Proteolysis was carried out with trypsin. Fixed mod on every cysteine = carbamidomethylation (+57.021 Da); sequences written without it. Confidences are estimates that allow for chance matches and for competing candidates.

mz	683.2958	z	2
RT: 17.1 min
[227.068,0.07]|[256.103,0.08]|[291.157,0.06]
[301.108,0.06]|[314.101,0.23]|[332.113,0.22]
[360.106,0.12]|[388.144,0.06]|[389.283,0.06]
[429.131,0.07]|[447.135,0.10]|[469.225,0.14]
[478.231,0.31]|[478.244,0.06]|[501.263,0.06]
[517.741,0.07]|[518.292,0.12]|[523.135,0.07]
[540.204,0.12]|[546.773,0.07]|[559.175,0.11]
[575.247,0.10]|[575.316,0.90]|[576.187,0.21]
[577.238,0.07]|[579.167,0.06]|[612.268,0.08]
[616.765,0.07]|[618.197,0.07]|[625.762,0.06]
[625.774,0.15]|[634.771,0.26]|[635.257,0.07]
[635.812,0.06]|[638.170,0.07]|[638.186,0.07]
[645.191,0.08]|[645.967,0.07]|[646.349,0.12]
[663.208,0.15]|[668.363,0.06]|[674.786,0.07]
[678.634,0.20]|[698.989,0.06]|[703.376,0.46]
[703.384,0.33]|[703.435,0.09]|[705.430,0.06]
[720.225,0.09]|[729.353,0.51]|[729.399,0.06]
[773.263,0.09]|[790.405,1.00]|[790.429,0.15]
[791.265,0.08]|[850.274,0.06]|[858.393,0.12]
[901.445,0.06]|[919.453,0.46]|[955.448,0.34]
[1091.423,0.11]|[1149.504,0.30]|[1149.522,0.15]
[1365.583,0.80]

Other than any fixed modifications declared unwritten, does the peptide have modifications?
Nope.

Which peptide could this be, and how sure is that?
- SEDDESGAGELTR (confident)

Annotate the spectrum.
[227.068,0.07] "n/a"|[256.103,0.08] "n/a"|[291.157,0.06] "n/a"
[301.108,0.06] "n/a"|[314.101,0.23] "b3-H2O"|[332.113,0.22] "b3"
[360.106,0.12] "int(EDD)"|[388.144,0.06] "n/a"|[389.283,0.06] "n/a"
[429.131,0.07] "b4-H2O"|[447.135,0.10] "b4"|[469.225,0.14] "n/a"
[478.231,0.31] "n/a"|[478.244,0.06] "n/a"|[501.263,0.06] "y4-NH3"
[517.741,0.07] "y10(2+)"|[518.292,0.12] "y4"|[523.135,0.07] "n/a"
[540.204,0.12] "n/a"|[546.773,0.07] "n/a"|[559.175,0.11] "n/a"
[575.247,0.10] "y11(2+)"|[575.316,0.90] "y5"|[576.187,0.21] "b5"
[577.238,0.07] "n/a"|[579.167,0.06] "n/a"|[612.268,0.08] "n/a"
[616.765,0.07] "n/a"|[618.197,0.07] "n/a"|[625.762,0.06] "n/a"
[625.774,0.15] "n/a"|[634.771,0.26] "n/a"|[635.257,0.07] "n/a"
[635.812,0.06] "n/a"|[638.170,0.07] "n/a"|[638.186,0.07] "n/a"
[645.191,0.08] "b6-H2O"|[645.967,0.07] "n/a"|[646.349,0.12] "y6"
[663.208,0.15] "b6"|[668.363,0.06] "n/a"|[674.786,0.07] "parent-NH3(2+)"
[678.634,0.20] "n/a"|[698.989,0.06] "n/a"|[703.376,0.46] "y7"
[703.384,0.33] "n/a"|[703.435,0.09] "n/a"|[705.430,0.06] "n/a"
[720.225,0.09] "b7"|[729.353,0.51] "n/a"|[729.399,0.06] "n/a"
[773.263,0.09] "b8-H2O"|[790.405,1.00] "y8"|[790.429,0.15] "n/a"
[791.265,0.08] "b8"|[850.274,0.06] "n/a"|[858.393,0.12] "n/a"
[901.445,0.06] "y9-H2O"|[919.453,0.46] "y9"|[955.448,0.34] "n/a"
[1091.423,0.11] "n/a"|[1149.504,0.30] "y11"|[1149.522,0.15] "n/a"
[1365.583,0.80] "parent"